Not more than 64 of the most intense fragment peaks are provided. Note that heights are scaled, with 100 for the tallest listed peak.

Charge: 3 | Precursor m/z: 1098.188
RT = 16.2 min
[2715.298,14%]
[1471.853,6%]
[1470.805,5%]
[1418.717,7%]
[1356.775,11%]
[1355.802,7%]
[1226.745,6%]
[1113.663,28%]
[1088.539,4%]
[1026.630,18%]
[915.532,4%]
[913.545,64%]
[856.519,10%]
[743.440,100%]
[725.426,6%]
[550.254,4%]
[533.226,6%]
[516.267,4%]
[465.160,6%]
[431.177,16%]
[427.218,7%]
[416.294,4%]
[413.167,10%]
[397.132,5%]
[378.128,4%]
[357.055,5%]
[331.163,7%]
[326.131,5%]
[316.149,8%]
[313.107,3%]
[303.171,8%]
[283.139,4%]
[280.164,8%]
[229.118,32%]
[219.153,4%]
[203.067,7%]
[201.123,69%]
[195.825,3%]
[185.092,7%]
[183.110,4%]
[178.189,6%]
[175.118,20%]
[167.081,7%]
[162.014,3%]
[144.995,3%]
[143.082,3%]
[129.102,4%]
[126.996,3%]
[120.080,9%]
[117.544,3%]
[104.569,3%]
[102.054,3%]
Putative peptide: DLSDFPSLENGMGTNDEDELSLGLPTELKR
Certainty: probable
Mods: none
Elemental formula: C139H222N36O54S
Calculated monoisotopic mass: 3291.5453 Da
Explained intensity: 76%
Cleavages seen: 14 of 29
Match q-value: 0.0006
Observed mass: 3291.542 Da
Stretches of unproven order: D1-L2, P6-E17, P25-E27, L28-K29
Assignments:
[2715.298,14%] y25
[1471.853,6%] ?
[1470.805,5%] y13
[1418.717,7%] ?
[1356.775,11%] ?
[1355.802,7%] y12
[1226.745,6%] y11
[1113.663,28%] y10
[1088.539,4%] ?
[1026.630,18%] y9
[915.532,4%] ?
[913.545,64%] y8
[856.519,10%] y7
[743.440,100%] y6
[725.426,6%] y6-H2O
[550.254,4%] ?
[533.226,6%] ?
[516.267,4%] ?
[465.160,6%] ?
[431.177,16%] b4
[427.218,7%] int PSLE
[416.294,4%] y3
[413.167,10%] b4-H2O
[397.132,5%] ?
[378.128,4%] ?
[357.055,5%] ?
[331.163,7%] ?
[326.131,5%] ?
[316.149,8%] b3
[313.107,3%] ?
[303.171,8%] ?
[283.139,4%] ?
[280.164,8%] ?
[229.118,32%] b2
[219.153,4%] ?
[203.067,7%] int SD
[201.123,69%] a2
[195.825,3%] ?
[185.092,7%] int PS
[183.110,4%] ?
[178.189,6%] ?
[175.118,20%] y1
[167.081,7%] int PS-H2O
[162.014,3%] ?
[144.995,3%] ?
[143.082,3%] ?
[129.102,4%] ?
[126.996,3%] ?
[120.080,9%] F immonium
[117.544,3%] ?
[104.569,3%] ?
[102.054,3%] E immonium

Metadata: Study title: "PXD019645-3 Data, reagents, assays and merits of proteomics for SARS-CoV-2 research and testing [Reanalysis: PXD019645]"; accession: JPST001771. The digesting enzyme was trypsin. Recorded on Orbitrap Fusion Lumos.